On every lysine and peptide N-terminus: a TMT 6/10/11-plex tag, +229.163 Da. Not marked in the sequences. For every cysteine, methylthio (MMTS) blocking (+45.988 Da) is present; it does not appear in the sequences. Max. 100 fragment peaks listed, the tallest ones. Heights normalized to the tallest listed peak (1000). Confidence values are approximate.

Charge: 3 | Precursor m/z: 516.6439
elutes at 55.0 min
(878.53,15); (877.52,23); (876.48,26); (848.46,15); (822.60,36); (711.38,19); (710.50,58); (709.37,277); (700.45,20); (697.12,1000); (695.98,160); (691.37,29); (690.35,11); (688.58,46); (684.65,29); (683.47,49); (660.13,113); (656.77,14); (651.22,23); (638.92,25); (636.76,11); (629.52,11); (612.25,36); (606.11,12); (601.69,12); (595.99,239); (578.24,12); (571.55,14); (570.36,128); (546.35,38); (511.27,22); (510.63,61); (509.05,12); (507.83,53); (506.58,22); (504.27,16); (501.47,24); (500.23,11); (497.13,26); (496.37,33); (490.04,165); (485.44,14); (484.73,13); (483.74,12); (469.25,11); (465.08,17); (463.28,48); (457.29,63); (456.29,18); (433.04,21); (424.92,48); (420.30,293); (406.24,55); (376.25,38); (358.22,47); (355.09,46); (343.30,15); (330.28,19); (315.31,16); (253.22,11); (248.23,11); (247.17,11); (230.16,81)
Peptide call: QVLIRPCSK
Est. probability: 99%
Calculated mass: 1546.9093 Da
Precursor mass error: +0.4 ppm
From protein: Small ribosomal subunit protein uS8 (RPS15A, P62244)
Position in protein: 24-32
Organism: Homo sapiens
Observed mass: 1546.910 Da
Interpreted peaks:
| m/z | ion |
|---|---|
| 376.25 | y1+ |
| 463.28 | y2+ |
| 612.25 | y3+ |
| 709.37 | y4+ |
| 355.09 | y4++ |
| 490.04 | y6++ |
| 546.35 | y7++ |
| 595.99 | y8++ |
| 457.29 | b2+ |
| 570.36 | b3+ |
| 683.47 | b4+ |
| 420.30 | b5++ |
| 691.37 | y4-H2O+ |
| 571.55 | b3+ 13C |
| 710.50 | y4+ 13C |

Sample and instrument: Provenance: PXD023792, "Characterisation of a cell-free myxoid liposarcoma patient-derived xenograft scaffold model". Species: Homo sapiens. Sample details: material: decellularised tumour scaffold; clinical group: myxoid liposarcoma. The peptides result from digestion with trypsin. For these measurements the instrument was Orbitrap Fusion and fragmentation was done by CID. Expect fragment mass errors of up to 0.5 m/z.